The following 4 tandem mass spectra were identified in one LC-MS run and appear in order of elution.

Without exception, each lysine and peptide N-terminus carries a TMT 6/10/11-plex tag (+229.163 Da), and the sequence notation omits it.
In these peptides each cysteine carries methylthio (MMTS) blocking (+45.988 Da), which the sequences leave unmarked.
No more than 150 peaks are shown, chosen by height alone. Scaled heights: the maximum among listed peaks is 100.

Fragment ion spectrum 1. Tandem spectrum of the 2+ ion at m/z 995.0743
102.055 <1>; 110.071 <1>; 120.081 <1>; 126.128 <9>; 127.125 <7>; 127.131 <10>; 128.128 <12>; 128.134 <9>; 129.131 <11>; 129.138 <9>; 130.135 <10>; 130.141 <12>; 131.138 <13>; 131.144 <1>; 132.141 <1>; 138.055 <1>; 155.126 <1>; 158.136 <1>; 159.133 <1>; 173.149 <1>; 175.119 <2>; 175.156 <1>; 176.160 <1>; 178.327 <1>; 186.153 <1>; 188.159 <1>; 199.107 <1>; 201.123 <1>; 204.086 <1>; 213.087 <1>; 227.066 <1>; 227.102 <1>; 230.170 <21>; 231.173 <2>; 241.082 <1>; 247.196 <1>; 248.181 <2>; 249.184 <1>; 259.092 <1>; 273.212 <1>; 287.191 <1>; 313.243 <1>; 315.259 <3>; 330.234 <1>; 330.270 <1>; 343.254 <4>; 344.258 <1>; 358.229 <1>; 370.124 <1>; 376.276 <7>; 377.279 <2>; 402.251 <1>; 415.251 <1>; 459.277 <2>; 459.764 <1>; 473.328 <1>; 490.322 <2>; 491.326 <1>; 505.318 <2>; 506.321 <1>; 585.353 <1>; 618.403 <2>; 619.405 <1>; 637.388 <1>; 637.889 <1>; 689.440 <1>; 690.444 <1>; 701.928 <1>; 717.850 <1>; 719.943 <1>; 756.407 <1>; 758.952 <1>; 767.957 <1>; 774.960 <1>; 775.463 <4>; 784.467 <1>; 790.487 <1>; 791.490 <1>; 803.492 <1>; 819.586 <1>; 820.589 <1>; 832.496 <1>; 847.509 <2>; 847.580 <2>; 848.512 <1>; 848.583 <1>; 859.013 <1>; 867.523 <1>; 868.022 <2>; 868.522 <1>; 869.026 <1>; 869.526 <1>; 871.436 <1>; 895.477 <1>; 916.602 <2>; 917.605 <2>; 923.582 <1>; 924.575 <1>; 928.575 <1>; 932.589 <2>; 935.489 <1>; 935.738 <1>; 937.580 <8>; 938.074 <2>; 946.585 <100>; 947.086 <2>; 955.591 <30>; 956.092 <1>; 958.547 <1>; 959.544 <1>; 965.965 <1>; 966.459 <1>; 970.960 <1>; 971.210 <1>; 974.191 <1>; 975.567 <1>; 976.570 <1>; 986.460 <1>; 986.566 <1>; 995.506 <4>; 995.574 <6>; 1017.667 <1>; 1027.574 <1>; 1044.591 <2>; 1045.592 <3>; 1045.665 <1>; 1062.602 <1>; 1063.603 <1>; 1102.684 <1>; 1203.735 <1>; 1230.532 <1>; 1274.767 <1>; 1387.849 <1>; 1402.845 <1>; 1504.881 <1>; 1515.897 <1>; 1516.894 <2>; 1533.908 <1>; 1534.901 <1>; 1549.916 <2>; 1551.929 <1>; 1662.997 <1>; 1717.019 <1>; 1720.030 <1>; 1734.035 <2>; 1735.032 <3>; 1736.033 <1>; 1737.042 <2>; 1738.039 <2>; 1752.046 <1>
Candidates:
- IFKS(ph)QGTALEK (prob. 0.90)
Explained intensity: 42%; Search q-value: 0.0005; Source protein: Malate dehydrogenase, cytoplasmic (Mdh1, P14152); Organism: Mus musculus
Fragment annotation: y1 = 376.276; y2 = 505.318; y3 = 618.403; y4 = 689.440; y5 = 790.487; y6 = 847.509; y7 = 975.567; b1 = 343.254; b2 = 490.322; b3 = 847.580; y6-H2O 2+ = 415.251; y7-NH3 = 958.547; y8-H3PO4 = 1044.591; y10-H3PO4 2+ = 774.960; b4-H3PO4 = 916.602; b8-H3PO4 2+ = 637.388; b10-H3PO4 = 1515.897; a1 = 315.259; a3 = 819.586; prec-NH3 2+ = 986.566; immonium E = 102.055; immonium F = 120.081; tag ion = 230.170; reporter ion = 126.128; reporter ion = 127.125; reporter ion = 127.131; reporter ion = 128.128; reporter ion = 128.134; reporter ion = 129.131; reporter ion = 129.138; reporter ion = 130.135; reporter ion = 130.141; reporter ion = 131.138; reporter ion = 131.144; reporter ion iso1 = 132.141; tag ion iso1 = 231.173; b1 iso1 = 344.258; y1 iso1 = 377.279; b2 iso1 = 491.326; y2 iso1 = 506.321; y3 iso1 = 619.405; y4 iso1 = 690.444; y5 iso1 = 791.490; a3 iso1 = 820.589; y6 iso1 = 848.512; b3 iso1 = 848.583; y7-NH3 iso1 = 959.544; y8-H3PO4 iso1 = 1045.592

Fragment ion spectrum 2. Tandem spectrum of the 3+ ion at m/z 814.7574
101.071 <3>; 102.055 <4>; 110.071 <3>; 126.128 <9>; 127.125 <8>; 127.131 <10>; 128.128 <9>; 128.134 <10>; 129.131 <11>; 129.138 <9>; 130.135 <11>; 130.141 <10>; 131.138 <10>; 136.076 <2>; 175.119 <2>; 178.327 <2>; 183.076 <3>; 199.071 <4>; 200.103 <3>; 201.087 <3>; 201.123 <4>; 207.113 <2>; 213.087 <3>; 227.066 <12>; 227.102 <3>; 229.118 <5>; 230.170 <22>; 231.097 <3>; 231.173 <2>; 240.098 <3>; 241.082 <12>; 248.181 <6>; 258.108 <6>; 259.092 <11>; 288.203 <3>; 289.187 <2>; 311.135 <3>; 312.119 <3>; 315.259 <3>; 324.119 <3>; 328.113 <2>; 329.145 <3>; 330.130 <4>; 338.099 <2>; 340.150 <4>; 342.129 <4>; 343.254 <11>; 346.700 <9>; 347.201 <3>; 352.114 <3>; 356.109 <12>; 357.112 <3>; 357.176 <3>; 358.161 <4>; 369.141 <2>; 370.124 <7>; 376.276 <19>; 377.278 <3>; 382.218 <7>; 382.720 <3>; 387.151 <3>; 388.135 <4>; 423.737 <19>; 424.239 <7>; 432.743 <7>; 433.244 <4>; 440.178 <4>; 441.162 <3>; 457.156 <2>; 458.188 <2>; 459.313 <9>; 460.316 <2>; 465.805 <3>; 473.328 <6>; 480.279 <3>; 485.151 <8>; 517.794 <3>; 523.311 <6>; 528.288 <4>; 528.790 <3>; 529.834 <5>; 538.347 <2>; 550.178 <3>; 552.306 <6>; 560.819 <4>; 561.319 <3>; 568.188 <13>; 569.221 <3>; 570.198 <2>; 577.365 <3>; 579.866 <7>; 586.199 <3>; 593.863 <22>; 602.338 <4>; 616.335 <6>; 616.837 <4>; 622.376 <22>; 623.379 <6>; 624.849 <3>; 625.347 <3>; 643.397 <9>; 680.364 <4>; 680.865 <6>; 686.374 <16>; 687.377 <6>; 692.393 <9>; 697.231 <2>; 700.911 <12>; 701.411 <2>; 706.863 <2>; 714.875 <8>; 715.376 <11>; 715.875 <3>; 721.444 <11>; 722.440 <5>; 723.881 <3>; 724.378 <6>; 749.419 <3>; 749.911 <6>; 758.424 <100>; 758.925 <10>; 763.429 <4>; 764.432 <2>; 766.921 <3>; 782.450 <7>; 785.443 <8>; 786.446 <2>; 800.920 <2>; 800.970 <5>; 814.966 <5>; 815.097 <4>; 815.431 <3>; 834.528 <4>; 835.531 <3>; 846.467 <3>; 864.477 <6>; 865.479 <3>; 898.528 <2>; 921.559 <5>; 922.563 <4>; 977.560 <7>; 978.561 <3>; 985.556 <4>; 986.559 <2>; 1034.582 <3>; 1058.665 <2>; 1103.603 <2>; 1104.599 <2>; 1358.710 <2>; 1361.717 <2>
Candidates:
- LPHDATLGS(ph)QQSLVYM(ox)K (prob. 0.99)
Explained intensity: 46%; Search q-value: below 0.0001; Source protein: Protein cordon-bleu (Cobl, Q5NBX1); Organism: Mus musculus
Fragment annotation: y1 = 376.276; y2 = 523.311; y3 = 686.374; y4 = 785.443; y5 = 898.528; y6 = 985.556; b1 = 343.254; b3 = 577.365; b3 2+ = 289.187; b4 = 692.393; b4 2+ = 346.700; b5 = 763.429; b5 2+ = 382.218; b6 = 864.477; b6 2+ = 432.743; b7 = 977.560; b8 = 1034.582; b8 2+ = 517.794; y2-CH4SO = 459.313; y3-CH4SO = 622.376; y4-CH4SO = 721.444; y5-CH4SO = 834.528; y6-CH4SO = 921.559; b6-H2O = 846.467; b6-H2O 2+ = 423.737; b7-H2O 2+ = 480.279; b9-H3PO4 = 1103.603; b9-H3PO4 2+ = 552.306; b10-H3PO4 2+ = 616.335; b11-H3PO4 2+ = 680.364; b12-H3PO4 2+ = 723.881; a1 = 315.259; immonium Q = 101.071; immonium H = 110.071; immonium Y = 136.076; tag ion = 230.170; reporter ion = 126.128; reporter ion = 127.125; reporter ion = 127.131; reporter ion = 128.128; reporter ion = 128.134; reporter ion = 129.131; reporter ion = 129.138; reporter ion = 130.135; reporter ion = 130.141; reporter ion = 131.138; tag ion iso1 = 231.173; b4 2+ iso1 = 347.201; y1 iso1 = 377.278; b5 2+ iso1 = 382.720; b6-H2O 2+ iso1 = 424.239; b6 2+ iso1 = 433.244; y2-CH4SO iso1 = 460.316; b10-H3PO4 2+ iso1 = 616.837; y3-CH4SO iso1 = 623.379; b11-H3PO4 2+ iso1 = 680.865; y3 iso1 = 687.377; b5 iso1 = 764.432; y4 iso1 = 786.446; y5-CH4SO iso1 = 835.531; b6 iso1 = 865.479; y6-CH4SO iso1 = 922.563; b7 iso1 = 978.561; y6 iso1 = 986.559; b9-H3PO4 iso1 = 1104.599

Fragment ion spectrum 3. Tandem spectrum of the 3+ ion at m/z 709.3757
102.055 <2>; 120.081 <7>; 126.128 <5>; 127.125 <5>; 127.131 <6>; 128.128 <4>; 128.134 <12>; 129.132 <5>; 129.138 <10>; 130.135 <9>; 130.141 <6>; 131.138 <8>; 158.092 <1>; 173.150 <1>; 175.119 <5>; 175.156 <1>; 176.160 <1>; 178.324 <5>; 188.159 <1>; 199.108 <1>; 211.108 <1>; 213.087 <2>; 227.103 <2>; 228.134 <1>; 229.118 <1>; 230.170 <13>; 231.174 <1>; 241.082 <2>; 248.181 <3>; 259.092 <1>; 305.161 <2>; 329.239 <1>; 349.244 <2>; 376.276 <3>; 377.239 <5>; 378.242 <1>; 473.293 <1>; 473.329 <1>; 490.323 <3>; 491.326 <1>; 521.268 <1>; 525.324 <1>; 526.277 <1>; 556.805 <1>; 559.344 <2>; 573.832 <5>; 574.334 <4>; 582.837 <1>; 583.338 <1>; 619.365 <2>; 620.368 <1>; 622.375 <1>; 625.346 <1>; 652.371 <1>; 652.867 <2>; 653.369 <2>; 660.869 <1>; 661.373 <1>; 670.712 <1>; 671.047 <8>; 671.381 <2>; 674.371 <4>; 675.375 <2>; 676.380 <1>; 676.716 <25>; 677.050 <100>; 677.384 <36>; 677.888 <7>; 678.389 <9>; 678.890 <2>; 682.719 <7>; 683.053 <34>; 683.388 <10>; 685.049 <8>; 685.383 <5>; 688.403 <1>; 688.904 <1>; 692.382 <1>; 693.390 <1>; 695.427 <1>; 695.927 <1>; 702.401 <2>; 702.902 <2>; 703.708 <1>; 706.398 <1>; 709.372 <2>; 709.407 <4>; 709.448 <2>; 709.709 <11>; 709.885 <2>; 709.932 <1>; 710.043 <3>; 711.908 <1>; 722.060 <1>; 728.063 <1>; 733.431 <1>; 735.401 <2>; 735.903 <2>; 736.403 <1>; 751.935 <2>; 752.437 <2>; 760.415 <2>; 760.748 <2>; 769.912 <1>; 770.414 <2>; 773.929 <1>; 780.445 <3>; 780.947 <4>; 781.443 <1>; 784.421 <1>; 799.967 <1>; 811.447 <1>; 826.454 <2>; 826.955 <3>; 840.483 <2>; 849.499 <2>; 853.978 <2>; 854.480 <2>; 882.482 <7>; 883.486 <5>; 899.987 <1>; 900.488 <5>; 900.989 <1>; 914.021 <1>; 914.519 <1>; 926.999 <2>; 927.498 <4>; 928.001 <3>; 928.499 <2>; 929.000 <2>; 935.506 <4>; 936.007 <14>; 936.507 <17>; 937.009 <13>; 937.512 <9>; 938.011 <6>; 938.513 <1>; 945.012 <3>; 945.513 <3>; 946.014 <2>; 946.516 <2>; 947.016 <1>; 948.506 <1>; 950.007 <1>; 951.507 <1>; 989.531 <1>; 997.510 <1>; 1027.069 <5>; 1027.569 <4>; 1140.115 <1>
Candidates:
- FIS(ph)DKDASVVGFFR (prob. 0.99)
Explained intensity: 33%; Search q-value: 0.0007; Source protein: Protein disulfide-isomerase A3 (Pdia3, P27773); Organism: Mus musculus
Fragment annotation: y1 = 175.119; y4 = 526.277; y5 = 625.346; y7 = 811.447; y8 = 882.482; y9 = 997.510; y11 2+ = 735.401; b1 = 377.239; b2 = 490.323; y1-NH3 = 158.092; y2-NH3 = 305.161; y12-H3PO4 2+ = 769.912; y13-H3PO4 2+ = 826.454; b3-H3PO4 = 559.344; b4-H3PO4 = 674.371; b6-H3PO4 2+ = 573.832; b8-H3PO4 2+ = 652.867; b9-H3PO4 2+ = 702.401; b10-H3PO4 2+ = 751.935; b11-H3PO4 2+ = 780.445; b12-H3PO4 2+ = 853.978; a1 = 349.244; prec-H3PO4 3+ = 676.716; prec 3+ = 709.372; immonium F = 120.081; tag ion = 230.170; reporter ion = 126.128; reporter ion = 127.125; reporter ion = 127.131; reporter ion = 128.128; reporter ion = 128.134; reporter ion = 129.132; reporter ion = 129.138; reporter ion = 130.135; reporter ion = 130.141; reporter ion = 131.138; tag ion iso1 = 231.174; b1 iso1 = 378.242; b2 iso1 = 491.326; b6-H3PO4 2+ iso1 = 574.334; b8-H3PO4 2+ iso1 = 653.369; b4-H3PO4 iso1 = 675.375; b4-H3PO4 iso2 = 676.380; b9-H3PO4 2+ iso1 = 702.902; y11 2+ iso1 = 735.903; y11 2+ iso2 = 736.403; b10-H3PO4 2+ iso1 = 752.437; b11-H3PO4 2+ iso1 = 780.947; b11-H3PO4 2+ iso2 = 781.443; y13-H3PO4 2+ iso1 = 826.955; b12-H3PO4 2+ iso1 = 854.480; y8 iso1 = 883.486

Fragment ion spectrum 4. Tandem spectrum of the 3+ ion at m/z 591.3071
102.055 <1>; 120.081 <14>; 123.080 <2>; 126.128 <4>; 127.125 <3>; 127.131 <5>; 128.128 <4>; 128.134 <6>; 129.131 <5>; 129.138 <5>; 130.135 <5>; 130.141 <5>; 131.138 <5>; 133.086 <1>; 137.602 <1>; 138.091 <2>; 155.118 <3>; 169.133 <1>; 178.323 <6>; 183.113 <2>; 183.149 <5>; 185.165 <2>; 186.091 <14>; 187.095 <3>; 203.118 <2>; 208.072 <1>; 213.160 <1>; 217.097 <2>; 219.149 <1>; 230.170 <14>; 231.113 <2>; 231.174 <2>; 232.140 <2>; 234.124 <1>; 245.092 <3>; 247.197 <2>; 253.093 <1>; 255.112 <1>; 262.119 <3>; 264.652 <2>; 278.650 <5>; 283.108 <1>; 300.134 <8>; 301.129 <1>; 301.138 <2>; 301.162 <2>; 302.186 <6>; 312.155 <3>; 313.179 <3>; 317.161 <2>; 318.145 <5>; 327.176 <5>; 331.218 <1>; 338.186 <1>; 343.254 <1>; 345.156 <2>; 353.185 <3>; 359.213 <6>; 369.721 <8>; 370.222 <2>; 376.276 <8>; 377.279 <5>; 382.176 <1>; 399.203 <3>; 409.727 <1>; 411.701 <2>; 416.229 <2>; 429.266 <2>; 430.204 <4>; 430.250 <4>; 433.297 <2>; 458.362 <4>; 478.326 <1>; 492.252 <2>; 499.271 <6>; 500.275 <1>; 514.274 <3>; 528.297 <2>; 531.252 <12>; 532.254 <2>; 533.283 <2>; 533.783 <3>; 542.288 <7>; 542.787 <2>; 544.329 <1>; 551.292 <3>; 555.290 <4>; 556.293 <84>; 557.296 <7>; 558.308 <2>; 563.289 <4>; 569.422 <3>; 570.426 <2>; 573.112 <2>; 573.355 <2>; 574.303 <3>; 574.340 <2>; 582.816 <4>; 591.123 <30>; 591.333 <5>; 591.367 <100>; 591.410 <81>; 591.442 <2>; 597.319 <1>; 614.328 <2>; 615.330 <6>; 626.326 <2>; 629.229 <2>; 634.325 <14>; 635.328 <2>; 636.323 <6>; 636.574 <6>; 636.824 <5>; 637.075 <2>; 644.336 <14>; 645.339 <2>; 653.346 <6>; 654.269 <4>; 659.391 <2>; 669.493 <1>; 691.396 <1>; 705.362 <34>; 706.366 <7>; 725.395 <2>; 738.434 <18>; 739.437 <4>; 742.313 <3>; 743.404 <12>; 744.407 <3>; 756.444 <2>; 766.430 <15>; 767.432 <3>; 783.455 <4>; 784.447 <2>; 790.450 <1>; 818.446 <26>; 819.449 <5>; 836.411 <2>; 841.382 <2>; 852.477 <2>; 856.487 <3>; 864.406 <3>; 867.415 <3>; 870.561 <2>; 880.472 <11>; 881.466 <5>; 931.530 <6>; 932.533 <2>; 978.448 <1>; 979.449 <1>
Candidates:
- CLAAALIVLTES(ph)GR (prob. 0.95)
Explained intensity: 26%; Source protein: Isoform M1 of Pyruvate kinase PKM (Pkm, P52480-2); Organism: Mus musculus
Fragment annotation: y2 = 232.140; y5 = 629.229; y6 = 742.313; y7 = 841.382; b2 = 492.252; b3 = 563.289; b4 = 634.325; b5 = 705.362; b6 = 818.446; b7 = 931.530; y3-H3PO4 = 301.162; y4-H3PO4 = 430.204; y5-H3PO4 = 531.252; y6-H3PO4 = 644.336; y7-H3PO4 = 743.404; y8-H3PO4 = 856.487; a6 = 790.450; immonium E = 102.055; tag ion = 230.170; reporter ion = 126.128; reporter ion = 127.125; reporter ion = 127.131; reporter ion = 128.128; reporter ion = 128.134; reporter ion = 129.131; reporter ion = 129.138; reporter ion = 130.135; reporter ion = 130.141; reporter ion = 131.138; tag ion iso1 = 231.174; y5-H3PO4 iso1 = 532.254; b4 iso1 = 635.328; y6-H3PO4 iso1 = 645.339; b5 iso1 = 706.366; y7-H3PO4 iso1 = 744.407; b6 iso1 = 819.449; b7 iso1 = 932.533

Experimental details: Source organism: Mus musculus. Recorded for this sample: strain: C57BL/6J; material: quadriceps muscle; extract: TiO2 phosphopeptide enrichment (acetyl-lysine flow-through); sex: male; mixed groups: young, aged, aged + Corylin, pooled reference. The digesting enzyme was trypsin. Mass spectrometer: Orbitrap Fusion Lumos.